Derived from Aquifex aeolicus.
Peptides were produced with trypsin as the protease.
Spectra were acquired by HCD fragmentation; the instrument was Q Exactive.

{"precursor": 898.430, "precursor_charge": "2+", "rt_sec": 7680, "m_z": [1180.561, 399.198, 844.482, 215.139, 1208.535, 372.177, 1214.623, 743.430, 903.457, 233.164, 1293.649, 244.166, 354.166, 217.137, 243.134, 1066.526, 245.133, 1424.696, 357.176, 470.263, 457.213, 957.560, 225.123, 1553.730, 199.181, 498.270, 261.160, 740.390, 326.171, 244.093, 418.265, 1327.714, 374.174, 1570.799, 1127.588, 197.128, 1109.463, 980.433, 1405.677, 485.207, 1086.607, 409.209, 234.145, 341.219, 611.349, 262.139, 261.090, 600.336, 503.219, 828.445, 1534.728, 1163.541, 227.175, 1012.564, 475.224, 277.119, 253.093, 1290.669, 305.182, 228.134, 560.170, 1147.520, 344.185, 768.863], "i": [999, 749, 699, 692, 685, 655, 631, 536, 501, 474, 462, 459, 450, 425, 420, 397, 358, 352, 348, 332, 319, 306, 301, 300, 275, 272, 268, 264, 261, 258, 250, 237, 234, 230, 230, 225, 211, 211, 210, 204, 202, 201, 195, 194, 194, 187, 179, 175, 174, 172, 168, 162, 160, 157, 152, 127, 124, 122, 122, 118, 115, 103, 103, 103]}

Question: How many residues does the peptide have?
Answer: Its length is 14 residues.

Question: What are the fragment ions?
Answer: {"262.139": "y2 +DK", "399.198": "y3 +H", "498.270": "y4 +V", "611.349": "y5 +L", "740.390": "y6 +E", "903.457": "y7 +Y", "1066.526": "y8 +Y", "1180.561": "y9 +N", "1293.649": "y10 +L", "1424.696": "y11 +M", "1553.730": "y12 +E", "243.134": "b2 +EL", "372.177": "b3 +E", "503.219": "b4 +M", "1534.728": "b12", "1163.541": "y9-NH3", "768.863": "y12-NH3²⁺", "225.123": "b2-H2O", "354.166": "b3-H2O", "485.207": "b4-H2O", "215.139": "a2", "344.185": "a3", "475.224": "a4", "217.137": "ML-CO internal", "228.134": "LN internal", "245.133": "ML internal", "253.093": "HD internal", "261.090": "EM internal", "374.174": "LEM internal"}

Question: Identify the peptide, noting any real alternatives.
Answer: ELEMLNYYELVHDK - confident
Probably co-isolated: LFEDGM(+15.99)EITPEVLASK (2+), giving y2 234.145, b2 261.160, y3 305.182, y4 418.265, y7 743.430, y8 844.482, y9 957.560, y10 1086.607, y12 1290.669